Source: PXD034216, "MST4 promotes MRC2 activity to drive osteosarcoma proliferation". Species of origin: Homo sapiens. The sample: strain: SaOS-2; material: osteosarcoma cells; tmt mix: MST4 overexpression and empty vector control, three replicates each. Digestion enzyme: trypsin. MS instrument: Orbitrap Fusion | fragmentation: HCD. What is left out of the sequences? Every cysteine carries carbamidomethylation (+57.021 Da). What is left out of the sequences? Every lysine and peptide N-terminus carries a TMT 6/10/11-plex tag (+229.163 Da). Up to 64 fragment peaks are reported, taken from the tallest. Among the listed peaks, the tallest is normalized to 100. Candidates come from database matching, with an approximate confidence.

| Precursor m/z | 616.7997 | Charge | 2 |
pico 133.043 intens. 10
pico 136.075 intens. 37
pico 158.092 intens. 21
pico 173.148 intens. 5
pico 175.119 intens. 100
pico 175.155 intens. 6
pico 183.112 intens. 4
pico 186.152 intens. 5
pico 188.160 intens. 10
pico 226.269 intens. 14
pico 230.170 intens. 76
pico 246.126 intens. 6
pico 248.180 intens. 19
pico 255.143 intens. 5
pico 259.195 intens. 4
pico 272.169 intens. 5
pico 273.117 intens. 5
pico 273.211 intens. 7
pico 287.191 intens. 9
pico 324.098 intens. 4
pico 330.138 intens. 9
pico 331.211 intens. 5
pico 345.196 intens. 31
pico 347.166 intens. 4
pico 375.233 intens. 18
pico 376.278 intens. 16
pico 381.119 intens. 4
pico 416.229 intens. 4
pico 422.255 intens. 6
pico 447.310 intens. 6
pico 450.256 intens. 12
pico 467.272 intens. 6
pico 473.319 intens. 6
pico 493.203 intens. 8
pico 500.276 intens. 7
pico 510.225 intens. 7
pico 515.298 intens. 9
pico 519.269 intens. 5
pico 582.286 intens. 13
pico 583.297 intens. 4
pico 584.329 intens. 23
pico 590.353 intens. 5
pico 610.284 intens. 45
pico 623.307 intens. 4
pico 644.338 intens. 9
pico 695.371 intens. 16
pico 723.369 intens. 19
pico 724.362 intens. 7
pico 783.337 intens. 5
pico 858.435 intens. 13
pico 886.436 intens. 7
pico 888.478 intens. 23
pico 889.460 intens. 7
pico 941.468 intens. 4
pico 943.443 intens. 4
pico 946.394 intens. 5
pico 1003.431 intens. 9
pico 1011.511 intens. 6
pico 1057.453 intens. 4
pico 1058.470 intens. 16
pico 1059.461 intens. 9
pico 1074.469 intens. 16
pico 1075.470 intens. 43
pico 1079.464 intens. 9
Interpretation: GYCIYGDR (high)
Elemental formula: C51[13C]4H82N13[15N]O16S; Calculated mass: 1231.5858 Da; Share of listed intensity explained: 55%; Backbone bonds with an ion: 7 of 7; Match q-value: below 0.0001; Protein match: E3 ubiquitin-protein ligase makorin-1 (MKRN1, Q9UHC7); Location: 96-103; Taxon: Homo sapiens; Precursor neutral mass: 1231.585 Da
Peak identities:
| m/z | ion |
|---|---|
| 175.119 | y1 |
| 230.170 | intact tag |
| 610.284 | b3 |
| 136.075 | imm Y |
| 158.092 | y1-NH3 |
| 723.369 | b4 |
| 695.371 | a4 |
| 1058.470 | b7 |
| 582.286 | a3 |
| 858.435 | a5 |
| 450.256 | b2 |
| 133.043 | imm C(cam) |
| 287.191 | b1 |
| 330.138 | y3-NH3 |
| 493.203 | y4-NH3 |
| 886.436 | b5 |
| 510.225 | y4 |
| 422.255 | a2 |
| 946.394 | y7 |
| 273.117 | y2-NH3 |
| 783.337 | y6 |
| 623.307 | y5 |
| 347.166 | y3 |
| 943.443 | b6 |
| 324.098 | int. YC |
| 259.195 | a1 |